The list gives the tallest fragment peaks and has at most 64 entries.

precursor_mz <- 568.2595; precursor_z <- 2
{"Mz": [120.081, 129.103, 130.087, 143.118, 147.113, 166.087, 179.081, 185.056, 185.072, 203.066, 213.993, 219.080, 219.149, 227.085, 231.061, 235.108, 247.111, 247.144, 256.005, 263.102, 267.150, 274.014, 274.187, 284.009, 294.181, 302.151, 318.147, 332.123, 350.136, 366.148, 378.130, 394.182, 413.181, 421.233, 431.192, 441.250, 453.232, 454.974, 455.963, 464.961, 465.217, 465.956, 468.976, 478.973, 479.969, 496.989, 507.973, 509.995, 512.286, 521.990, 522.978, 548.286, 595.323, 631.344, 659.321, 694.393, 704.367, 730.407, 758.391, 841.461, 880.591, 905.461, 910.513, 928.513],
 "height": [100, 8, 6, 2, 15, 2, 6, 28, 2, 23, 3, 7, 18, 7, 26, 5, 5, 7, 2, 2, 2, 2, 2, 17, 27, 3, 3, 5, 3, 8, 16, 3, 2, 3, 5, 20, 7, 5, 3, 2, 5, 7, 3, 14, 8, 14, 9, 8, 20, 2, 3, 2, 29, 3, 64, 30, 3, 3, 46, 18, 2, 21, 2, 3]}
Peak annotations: y1 147.113, y2 294.181, y3 441.250, y4 512.286, y5 659.321, y6 758.391, y7 905.461, y7++ 453.232, b2 231.061, b3 378.130, y1-H2O 129.103, y1-NH3 130.087, y5-CH4SO 595.323, y6-CH4SO 694.393, y7-CH4SO 841.461, y7-CH4SO++ 421.233, a2 203.066, a3 350.136, M(ox)A internal 219.080, FV-CO internal 219.149, DF-CO internal 235.108, VM(ox) internal 247.111, FV internal 247.144, DF internal 263.102, VM(ox)A internal 318.147, M(ox)AF internal 366.148, FVM(ox) internal 394.182, FVM(ox)A internal 465.217, Imm-F 120.081
Likeliest peptide: DDFVM(ox)AFFK
Probability correct: 0.99
Molecular formula: C54H74N10O15S; Theoretical neutral mass: 1134.5056 Da; Precursor mass error: -1.0 ppm; Share of listed intensity explained: 75%; Backbone bonds with an ion: 7 of 8; From protein: Cilia- and flagella-associated protein 300 (CFAP300, Q9BRQ4); Protein's organism: Homo sapiens; Observed mass: 1134.504 Da; Residues the ladder does not order: none

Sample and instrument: In terms of species, the sample is from Homo sapiens. Proteins were proteolysed with trypsin. Peptide fragmentation: HCD.